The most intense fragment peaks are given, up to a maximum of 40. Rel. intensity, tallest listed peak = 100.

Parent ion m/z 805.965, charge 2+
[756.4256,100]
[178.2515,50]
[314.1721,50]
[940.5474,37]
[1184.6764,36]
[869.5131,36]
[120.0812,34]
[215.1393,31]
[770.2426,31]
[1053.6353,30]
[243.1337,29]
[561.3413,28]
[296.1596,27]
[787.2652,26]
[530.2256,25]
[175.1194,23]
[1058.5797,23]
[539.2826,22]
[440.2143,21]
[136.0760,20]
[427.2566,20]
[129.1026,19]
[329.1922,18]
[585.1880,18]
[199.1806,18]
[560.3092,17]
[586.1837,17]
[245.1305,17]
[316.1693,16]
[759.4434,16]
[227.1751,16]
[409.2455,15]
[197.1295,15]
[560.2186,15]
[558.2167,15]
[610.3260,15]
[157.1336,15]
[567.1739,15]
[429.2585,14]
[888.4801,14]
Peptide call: EIAIMLALPVDQVAK
Certainty: very high
Alternative assignments: none
Calculated mass: 1609.9113 Da
Bonds covered: 8 of 14
Order not shown by the fragments: E1-I2, P9-V10, D11-K15
Annotation: y7 (756.4256), b3 (314.1721), y9 (940.5474), y11 (1184.6764), y8 (869.5131), a2 (215.1393), y10 (1053.6353), b2 (243.1337), b3-H2O (296.1596), internal PVDQV (539.2826), internal PVDQ (440.2143), b4 (427.2566), y1-H2O (129.1026), y5 (560.3092), internal IM (245.1305), internal AIM (316.1693), b4-H2O (409.2455), internal PV (197.1295), internal PVDQVA (610.3260)

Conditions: Sample from Moorella thermoacetica ATCC 39073. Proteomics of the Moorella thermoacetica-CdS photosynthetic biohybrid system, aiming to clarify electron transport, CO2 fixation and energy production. Experimental condition: strain: ATCC 39073. The peptides come from proteins digested with trypsin. Recorded with HCD fragmentation (instrument: Orbitrap Fusion Lumos).